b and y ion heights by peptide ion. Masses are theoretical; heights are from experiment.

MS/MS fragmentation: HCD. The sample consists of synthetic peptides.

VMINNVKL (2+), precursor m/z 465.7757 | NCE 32
132.102 24 y(1)
231.116 38 b(2)
260.197 49 y(2)
350.721 4 y(6) 2+
359.265 10 y(3)
416.241 3 y(7) 2+
473.308 13 y(4)
572.286 22 b(5)
587.351 45 y(5)
700.435 100 y(6)
799.449 4 b(7)
831.476 48 y(7)

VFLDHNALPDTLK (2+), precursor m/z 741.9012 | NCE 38
147.113 61 y(1)
247.144 52 b(2)
260.197 29 y(2)
360.228 2 b(3)
361.245 35 y(3)
475.255 4 b(4)
476.271 10 y(4)
504.777 14 y(9) 2+
562.291 3 y(10) 2+
573.324 100 y(5)
612.314 19 b(5)
618.833 3 y(11) 2+
686.408 16 y(6)
692.367 3 y(12) 2+
726.357 30 b(6)
757.445 20 y(7)
797.394 58 b(7)
871.488 23 y(8)
910.478 39 b(8)
1008.547 11 y(9)
1122.558 6 b(10)
1123.574 11 y(10)
1236.658 4 y(11)

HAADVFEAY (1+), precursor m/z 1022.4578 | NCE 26
209.103 35 b(2)
280.140 16 b(3)
395.167 43 b(4)
494.236 92 b(5)
529.229 3 y(4)
641.304 55 b(6)
770.347 96 b(7)
814.362 6 y(7)
841.384 100 b(8)

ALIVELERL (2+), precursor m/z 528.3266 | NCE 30
132.102 6 y(1)
185.128 58 b(2)
288.203 7 y(2)
298.213 37 b(3)
379.724 3 y(6) 2+
397.281 6 b(4)
417.246 10 y(3)
436.266 4 y(7) 2+
526.324 2 b(5)
530.330 27 y(4)
659.372 84 y(5)
758.441 100 y(6)
871.525 50 y(7)

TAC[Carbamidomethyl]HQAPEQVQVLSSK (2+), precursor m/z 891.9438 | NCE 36
147.113 22 y(1)
173.092 2 b(2)
234.145 32 y(2)
321.177 58 y(3)
333.123 11 b(3)
434.261 54 y(4)
448.190 4 b(8) 2+
470.182 37 b(4)
512.219 48 b(9) 2+
533.329 28 y(5)
561.753 22 b(10) 2+
598.240 72 b(5)
625.783 10 b(11) 2+
661.388 28 y(6)
669.277 100 b(6)
675.317 4 b(12) 2+
725.886 10 y(13) 2+
760.456 12 y(7)
805.901 4 y(14) 2+
888.515 10 y(8)
895.373 19 b(8)
1017.557 3 y(9)
1023.431 35 b(9)
1114.610 58 y(10)
1122.500 28 b(10)
1185.647 39 y(11)
1250.558 16 b(11)
1313.706 11 y(12)

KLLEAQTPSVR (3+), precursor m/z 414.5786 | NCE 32
175.119 15 y(1)
229.640 23 y(4) 2+
242.186 2 b(2)
274.187 5 y(2)
278.179 1 b(5) 2+
280.164 1 y(5) 2+
344.193 3 y(6) 2+
355.270 6 b(3)
361.219 27 y(3)
458.272 100 y(4)
484.313 12 b(4)
555.350 15 b(5)
559.320 17 y(5)
683.409 9 b(6)

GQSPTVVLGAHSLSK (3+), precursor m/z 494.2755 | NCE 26
147.113 4 y(1)
186.087 62 b(2)
234.145 6 y(2)
273.119 19 b(3)
286.164 1 y(5) 2+
347.229 2 y(3)
350.193 4 y(7) 2+
406.735 8 y(8) 2+
434.261 7 y(4)
456.269 13 y(9) 2+
505.803 8 y(10) 2+
556.327 13 y(11) 2+
571.320 7 y(5)
604.854 84 y(12) 2+
642.357 6 y(6)
648.370 100 y(13) 2+
699.378 47 y(7)
812.462 36 y(8)
911.531 28 y(9)
1010.599 10 y(10)
1111.647 6 y(11)

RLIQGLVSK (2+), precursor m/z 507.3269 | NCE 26
147.113 24 y(1)
234.145 80 y(2)
284.682 4 b(5) 2+
333.213 16 y(3)
341.224 10 b(6) 2+
383.277 4 b(3)
390.758 3 b(7) 2+
434.274 7 b(8) 2+
446.297 1 y(4)
503.319 6 y(5)
511.335 9 b(4)
568.357 22 b(5)
631.377 3 y(6)
681.441 59 b(6)
744.461 2 y(7)
780.509 100 b(7)
857.545 4 y(8)
867.541 38 b(8)

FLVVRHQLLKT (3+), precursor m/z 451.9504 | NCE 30
120.066 21 y(1)
248.160 37 y(2)
261.160 35 b(2)
360.228 2 b(3)
361.245 6 y(3)
440.761 13 b(7) 2+
448.277 4 y(7) 2+
474.329 3 y(4)
497.303 13 b(8) 2+
497.811 32 y(8) 2+
547.346 100 y(9) 2+
553.845 5 b(9) 2+
603.888 36 y(10) 2+
739.446 2 y(6)
752.457 4 b(6)
895.547 3 y(7)
1106.683 2 b(9)

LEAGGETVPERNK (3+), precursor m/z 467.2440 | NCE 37
147.113 2 y(1)
243.134 17 b(2)
261.156 2 y(2)
314.171 1 b(3)
322.180 12 y(5) 2+
417.257 8 y(3)
543.781 2 y(10) 2+
546.299 5 y(4)
557.257 1 b(6)
579.299 2 y(11) 2+
643.352 100 y(5)
742.421 12 y(6)
843.468 13 y(7)
972.511 2 y(8)
1029.532 2 y(9)
1086.554 3 y(10)

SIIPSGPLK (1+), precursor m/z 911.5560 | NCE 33
147.113 4 y(1)
201.123 7 b(2)
260.197 2 y(2)
314.207 3 b(3)
357.250 19 y(3)
414.271 17 y(4)
501.303 7 y(5)
598.356 100 y(6)
711.440 11 y(7)

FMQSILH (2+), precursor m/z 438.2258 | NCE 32
156.077 100 y(1)
269.161 48 y(2)
279.116 8 b(2)
364.692 1 y(6) 2+
382.245 7 y(3)
407.175 2 b(3)
469.277 21 y(4)
597.336 15 y(5)
728.376 13 y(6)

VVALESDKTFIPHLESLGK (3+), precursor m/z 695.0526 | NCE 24
147.113 11 y(1)
199.144 35 b(2)
204.134 6 y(2)
270.181 21 b(3)
317.218 3 y(3)
383.265 8 b(4)
392.222 4 y(7) 2+
404.250 5 y(4)
440.748 57 y(8) 2+
497.290 7 y(9) 2+
512.308 3 b(5)
533.293 5 y(5)
545.793 3 b(10) 2+
570.824 3 y(10) 2+
646.377 7 y(6)
685.396 6 y(12) 2+
714.367 4 b(7)
719.390 6 b(13) 2+
742.909 38 y(13) 2+
783.436 7 y(7)
786.425 28 y(14) 2+
842.462 7 b(8)
850.946 33 y(15) 2+
880.489 54 y(8)
907.488 24 y(16) 2+
943.007 100 y(17) 2+
943.509 95 b(9)
992.541 8 y(18) 2+
993.573 6 y(9)
1090.578 17 b(10)
1140.641 3 y(10)
1203.662 20 b(11)
1241.689 3 y(11)